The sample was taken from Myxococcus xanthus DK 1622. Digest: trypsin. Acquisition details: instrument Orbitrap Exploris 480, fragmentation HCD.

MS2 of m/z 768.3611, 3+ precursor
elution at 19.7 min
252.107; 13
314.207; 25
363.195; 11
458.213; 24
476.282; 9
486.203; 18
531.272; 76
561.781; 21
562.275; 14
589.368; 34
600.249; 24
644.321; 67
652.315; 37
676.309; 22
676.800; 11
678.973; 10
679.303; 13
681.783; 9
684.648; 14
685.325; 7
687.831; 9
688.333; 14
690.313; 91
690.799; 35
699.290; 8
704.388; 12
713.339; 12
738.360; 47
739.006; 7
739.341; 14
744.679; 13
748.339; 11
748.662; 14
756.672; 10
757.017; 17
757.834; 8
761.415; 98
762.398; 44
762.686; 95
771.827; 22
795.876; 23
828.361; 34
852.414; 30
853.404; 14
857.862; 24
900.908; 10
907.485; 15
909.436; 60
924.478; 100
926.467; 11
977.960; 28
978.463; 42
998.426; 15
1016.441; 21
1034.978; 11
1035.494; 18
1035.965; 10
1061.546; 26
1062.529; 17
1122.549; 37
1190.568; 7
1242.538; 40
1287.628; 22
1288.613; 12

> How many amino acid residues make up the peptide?
20 amino acid residues.

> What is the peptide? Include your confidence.
AYNHNLDTSPEHYGDIISTR
Confidence: confident

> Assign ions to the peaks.
252.11 int(NH); 314.21 int(IIS); 363.20 y3; 458.21 a4; 476.28 y4; 486.20 b4; 531.27 y9(2+); 589.37 y5; 600.25 b5; 644.32 y11(2+); 652.32 y17(3+); 681.78 b12-17(2+); 687.83 y12(2+); 688.33 y12(2+)+i; 690.31 b12(2+); 704.39 y6; 713.34 b6; 738.36 y13(2+); 744.68 y19(3+); 761.42 y7; 762.69 prec-17(3+); 771.83 b13(2+); 795.88 y14(2+); 828.36 b7; 852.41 y15(2+); 857.86 b15(2+); 900.91 y16-17(2+); 909.44 y16(2+); 924.48 y8; 977.96 y17(2+); 978.46 y17(2+)+i; 998.43 b9-18; 1016.44 b9; 1034.98 y18(2+); 1061.55 y9; 1190.57 y10; 1242.54 b11; 1287.63 y11